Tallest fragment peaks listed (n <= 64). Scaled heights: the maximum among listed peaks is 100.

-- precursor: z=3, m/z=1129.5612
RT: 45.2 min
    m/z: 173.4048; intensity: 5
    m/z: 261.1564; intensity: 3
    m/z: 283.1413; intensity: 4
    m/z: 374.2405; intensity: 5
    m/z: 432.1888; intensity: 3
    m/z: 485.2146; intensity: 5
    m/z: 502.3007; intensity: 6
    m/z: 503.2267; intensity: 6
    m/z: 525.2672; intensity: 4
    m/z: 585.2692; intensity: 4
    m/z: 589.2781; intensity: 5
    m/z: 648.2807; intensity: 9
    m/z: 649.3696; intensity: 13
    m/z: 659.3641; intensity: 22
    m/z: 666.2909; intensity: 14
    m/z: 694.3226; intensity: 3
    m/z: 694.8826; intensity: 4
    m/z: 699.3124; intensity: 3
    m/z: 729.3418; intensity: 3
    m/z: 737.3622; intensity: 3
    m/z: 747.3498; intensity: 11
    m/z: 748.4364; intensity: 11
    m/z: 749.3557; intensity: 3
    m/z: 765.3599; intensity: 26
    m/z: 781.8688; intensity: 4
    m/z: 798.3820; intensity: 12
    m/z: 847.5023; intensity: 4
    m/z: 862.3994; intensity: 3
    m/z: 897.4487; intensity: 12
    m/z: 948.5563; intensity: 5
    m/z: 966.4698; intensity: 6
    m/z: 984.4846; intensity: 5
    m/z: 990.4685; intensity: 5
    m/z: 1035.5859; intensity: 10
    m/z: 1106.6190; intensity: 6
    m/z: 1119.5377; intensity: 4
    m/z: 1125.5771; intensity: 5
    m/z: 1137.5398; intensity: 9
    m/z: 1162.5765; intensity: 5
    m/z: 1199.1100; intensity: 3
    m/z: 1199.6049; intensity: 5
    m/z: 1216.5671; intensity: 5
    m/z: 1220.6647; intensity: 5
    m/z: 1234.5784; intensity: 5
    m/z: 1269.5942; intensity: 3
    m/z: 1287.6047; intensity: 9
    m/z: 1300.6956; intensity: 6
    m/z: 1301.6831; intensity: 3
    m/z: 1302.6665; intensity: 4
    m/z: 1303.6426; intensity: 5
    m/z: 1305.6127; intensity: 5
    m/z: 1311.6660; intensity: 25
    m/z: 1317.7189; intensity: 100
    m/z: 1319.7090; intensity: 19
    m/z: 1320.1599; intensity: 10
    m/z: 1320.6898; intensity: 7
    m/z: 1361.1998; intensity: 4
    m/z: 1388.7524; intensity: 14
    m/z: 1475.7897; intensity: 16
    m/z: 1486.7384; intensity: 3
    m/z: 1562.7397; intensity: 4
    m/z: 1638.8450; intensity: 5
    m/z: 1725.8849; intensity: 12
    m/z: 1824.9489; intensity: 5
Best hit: SAW[Oxidation]AAYVPGAFPDNVVSYSAPNASTVVFQLNK (0.70)
Precursor neutral mass: 3385.662 Da
Fragment matches: y2 261.1564 | internal APN 283.1413 | y3 374.2405 | b4 432.1888 | b5-H2O 485.2146 | y4 502.3007 | b5 503.2267 | internal PDNVV 525.2672 | internal PGAFPD 585.2692 | b6-H2O 648.2807 | y5 649.3696 | y12^2+ 659.3641 | b6 666.2909 | y13^2+ 694.8826 | a7 737.3622 | b7-H2O 747.3498 | y6 748.4364 | b7 765.3599 | y7 847.5023 | y8 948.5563 | b10 990.4685 | y9 1035.5859 | y10 1106.6190 | b11-H2O 1119.5377 | y21^2+ 1125.5771 | b11 1137.5398 | y22^2+ 1199.1100 | y22^2+ isotope 1199.6049 | y11 1220.6647 | y12-NH3 1300.6956 | y25-H2O^2+ 1302.6665 | y25^2+ 1311.6660 | y12 1317.7189 | y26^2+ 1361.1998 | y13 1388.7524 | y14 1475.7897 | b15 1562.7397 | y15 1638.8450 | y16 1725.8849 | y17 1824.9489

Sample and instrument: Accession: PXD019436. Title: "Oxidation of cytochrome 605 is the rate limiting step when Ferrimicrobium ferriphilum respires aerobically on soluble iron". Derived from Ferrimicrobium acidiphilum DSM 19497. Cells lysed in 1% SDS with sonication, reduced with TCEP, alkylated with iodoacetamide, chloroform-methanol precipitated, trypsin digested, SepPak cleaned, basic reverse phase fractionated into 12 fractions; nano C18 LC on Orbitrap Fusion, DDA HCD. Recorded for this sample: strain: DSM 19497; material: cells. Proteins were digested with trypsin. MS2 spectra: HCD, acquired on Orbitrap Fusion.